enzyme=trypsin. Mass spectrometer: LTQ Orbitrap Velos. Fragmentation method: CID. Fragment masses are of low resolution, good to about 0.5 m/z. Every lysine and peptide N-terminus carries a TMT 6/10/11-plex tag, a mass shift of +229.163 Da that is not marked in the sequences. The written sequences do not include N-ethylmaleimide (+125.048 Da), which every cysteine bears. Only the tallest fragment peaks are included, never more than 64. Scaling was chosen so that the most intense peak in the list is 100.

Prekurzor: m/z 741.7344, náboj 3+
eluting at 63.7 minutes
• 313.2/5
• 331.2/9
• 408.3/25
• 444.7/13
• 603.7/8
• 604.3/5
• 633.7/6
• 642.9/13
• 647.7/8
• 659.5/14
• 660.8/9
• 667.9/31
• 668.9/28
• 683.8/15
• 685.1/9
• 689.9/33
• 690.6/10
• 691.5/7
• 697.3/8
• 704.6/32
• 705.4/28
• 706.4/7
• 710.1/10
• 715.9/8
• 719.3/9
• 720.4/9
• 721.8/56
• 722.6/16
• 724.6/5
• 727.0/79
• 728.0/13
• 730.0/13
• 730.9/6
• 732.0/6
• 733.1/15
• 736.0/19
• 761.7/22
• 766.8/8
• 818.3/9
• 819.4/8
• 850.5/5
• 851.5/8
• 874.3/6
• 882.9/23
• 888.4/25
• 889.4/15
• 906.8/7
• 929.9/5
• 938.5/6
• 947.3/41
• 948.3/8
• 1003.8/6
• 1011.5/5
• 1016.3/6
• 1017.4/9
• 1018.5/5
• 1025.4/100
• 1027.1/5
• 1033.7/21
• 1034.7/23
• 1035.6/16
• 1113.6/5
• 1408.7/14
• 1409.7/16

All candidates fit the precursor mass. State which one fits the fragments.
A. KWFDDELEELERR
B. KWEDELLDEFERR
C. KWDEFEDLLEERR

Option C.

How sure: 99%
What each peak is: 313.2: y2-H2O | 331.2: y2 | 408.3: y6^2+ | 444.7: b3^2+ | 603.7: y9^2+ | 647.7: b6^2+ | 659.5: y10-H2O^2+ | 667.9: y10^2+ | 683.8: b12^3+ | 704.6: b7^2+ | 736.0: precursor-H2O^3+ | 761.7: b8^2+ | 818.3: b9^2+ | 882.9: b10^2+ | 888.4: b3 | 889.4: b3 isotope | 947.3: b11^2+ | 1017.4: b4 | 1018.5: b4 isotope | 1025.4: b12^2+ | 1408.7: b7